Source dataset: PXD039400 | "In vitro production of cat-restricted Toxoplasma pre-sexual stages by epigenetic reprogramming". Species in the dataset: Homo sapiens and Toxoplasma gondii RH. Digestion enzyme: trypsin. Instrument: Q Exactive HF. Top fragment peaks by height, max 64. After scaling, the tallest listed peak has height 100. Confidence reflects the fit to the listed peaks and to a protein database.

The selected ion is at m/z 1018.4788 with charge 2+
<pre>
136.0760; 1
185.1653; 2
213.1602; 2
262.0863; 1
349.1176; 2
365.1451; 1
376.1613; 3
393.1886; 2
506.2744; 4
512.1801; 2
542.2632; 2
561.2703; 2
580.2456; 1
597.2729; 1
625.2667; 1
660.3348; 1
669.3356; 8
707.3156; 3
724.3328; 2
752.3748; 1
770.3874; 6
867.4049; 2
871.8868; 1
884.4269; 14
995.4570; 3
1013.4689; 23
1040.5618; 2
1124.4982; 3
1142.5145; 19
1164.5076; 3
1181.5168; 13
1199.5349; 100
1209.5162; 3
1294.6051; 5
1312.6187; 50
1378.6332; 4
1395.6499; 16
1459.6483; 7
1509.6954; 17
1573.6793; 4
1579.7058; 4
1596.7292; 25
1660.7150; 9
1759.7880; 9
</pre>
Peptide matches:
- VLYSNM[Oxidation]LGEENTYLW[Dioxidation]R (very likely)
Molecular formula: C90H134N22O30S
Monoisotopic mass: 2034.9357 Da
Precursor error: +3.6 ppm
Matched intensity: 92%
Cleavages seen: 12 of 15
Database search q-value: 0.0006
Protein match: Solute carrier family 25 member 3 (SLC25A3, Q00325)
Precursor neutral mass: 2034.943 Da
Order not shown by the fragments: V1-L2, S4-N5, W15-R16
Peak identities: {"136.0760": "imm Y", "185.1653": "a2", "213.1602": "b2", "262.0863": "int. NM[Oxidation]", "349.1176": "int. SNM[Oxidation]", "365.1451": "int. YSN", "376.1613": "y2-NH3", "393.1886": "y2", "506.2744": "y3", "512.1801": "int. YSNM[Oxidation]", "660.3348": "b6-CH4SO", "669.3356": "y4", "724.3328": "b6", "752.3748": "y5-H2O", "770.3874": "y5", "867.4049": "y6-NH3", "884.4269": "y6", "995.4570": "y7-H2O", "1013.4689": "y7", "1124.4982": "y8-H2O", "1142.5145": "y8", "1181.5168": "y9-H2O", "1199.5349": "y9", "1294.6051": "y10-H2O", "1312.6187": "y10", "1395.6499": "y11-CH4SO", "1459.6483": "y11", "1509.6954": "y12-CH4SO", "1596.7292": "y13-CH4SO", "1660.7150": "y13", "1759.7880": "y14-CH4SO"}